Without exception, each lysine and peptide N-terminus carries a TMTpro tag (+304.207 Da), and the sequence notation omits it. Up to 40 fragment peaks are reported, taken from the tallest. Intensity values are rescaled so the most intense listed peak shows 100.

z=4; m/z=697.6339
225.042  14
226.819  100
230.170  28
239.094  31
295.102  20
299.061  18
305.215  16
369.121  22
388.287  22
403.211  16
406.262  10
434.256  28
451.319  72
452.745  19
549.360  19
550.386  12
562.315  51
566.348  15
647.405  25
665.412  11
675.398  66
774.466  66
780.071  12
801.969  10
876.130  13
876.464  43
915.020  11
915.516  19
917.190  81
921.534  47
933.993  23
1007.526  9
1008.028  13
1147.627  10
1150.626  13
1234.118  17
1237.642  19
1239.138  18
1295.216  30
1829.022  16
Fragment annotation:
y1+ 451.319
y2+ 566.348
y3+ 665.412
y4++ 549.360
y8++ 801.969
y10++ 933.993
y11++ 1007.526
b1+ 434.256
b2+ 562.315
b3+ 675.398
b4+ 774.466
b5+ 921.534
y9-H2O++ 876.464
a1+ 406.262
a3+ 647.405
intact tag 305.215
y11++ M+1 1008.028
Peptide candidates: {"EQIVFPEINYDKVDK + a potassium ion in place of a proton (+37.956 Da) (site open)": 0.90}
From protein: Large ribosomal subunit protein uL5 (rplE, Q6MJ25); Location: 134-148; Organism: Bdellovibrio bacteriovorus

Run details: Proteins were digested with trypsin. MS/MS acquired on Orbitrap Fusion Lumos.